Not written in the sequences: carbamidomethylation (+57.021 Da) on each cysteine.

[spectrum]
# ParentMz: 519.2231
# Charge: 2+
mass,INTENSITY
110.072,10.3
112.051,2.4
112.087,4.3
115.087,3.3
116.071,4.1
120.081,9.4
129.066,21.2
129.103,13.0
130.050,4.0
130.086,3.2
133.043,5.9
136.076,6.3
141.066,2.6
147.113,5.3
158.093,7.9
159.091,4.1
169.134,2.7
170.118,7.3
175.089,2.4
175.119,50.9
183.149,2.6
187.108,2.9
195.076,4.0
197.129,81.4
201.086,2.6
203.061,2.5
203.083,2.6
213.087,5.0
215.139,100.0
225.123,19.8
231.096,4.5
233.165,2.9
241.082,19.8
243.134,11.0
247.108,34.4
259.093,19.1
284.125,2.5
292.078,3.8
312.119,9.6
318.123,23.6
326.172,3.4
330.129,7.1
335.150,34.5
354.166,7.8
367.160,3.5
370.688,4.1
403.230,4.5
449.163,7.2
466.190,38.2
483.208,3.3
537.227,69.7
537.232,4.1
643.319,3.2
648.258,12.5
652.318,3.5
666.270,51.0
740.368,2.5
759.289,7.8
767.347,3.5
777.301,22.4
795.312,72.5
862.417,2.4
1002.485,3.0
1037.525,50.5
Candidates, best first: {"EIEEAMCR": "secure, 99%"}
Error: -0.1 ppm | Bond coverage: 6 of 7 | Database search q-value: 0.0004 | Precursor neutral mass: 1036.432 Da | Order taken from the database: E1-I2
Marked peaks: {"112.087": "immonium R-NH3", "133.043": "immonium C(cam)", "158.093": "y1-NH3", "175.089": "int(AM-CO)", "175.119": "y1", "201.086": "int(EA)", "203.083": "int(AM)", "215.139": "a2", "225.123": "b2-H2O", "231.096": "int(EE-CO)", "241.082": "int(EE-H2O)", "243.134": "b2", "259.093": "int(EE)", "292.078": "int(MC)", "312.119": "int(EEA-H2O)", "318.123": "y2-NH3", "330.129": "int(EEA)", "335.150": "y2", "354.166": "b3-H2O", "449.163": "y3-NH3", "466.190": "y3", "483.208": "b4-H2O", "537.227": "y4", "648.258": "y5-H2O", "666.270": "y5", "777.301": "y6-H2O", "795.312": "y6"}

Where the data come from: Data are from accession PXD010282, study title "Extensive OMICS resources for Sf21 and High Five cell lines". Species in the dataset: Spodoptera frugiperda and Trichoplusia ni. Sample conditions: strain: Sf21; material: cells; extract: tryptic peptides, high pH reversed-phase prefractionated; method: MaxQuant Andromeda peak list, HCD FTMS. Digestion of the proteins employed trypsin. These are deconvoluted peaks, so an ion of higher charge, the precursor included, can appear at its 1+ m/z.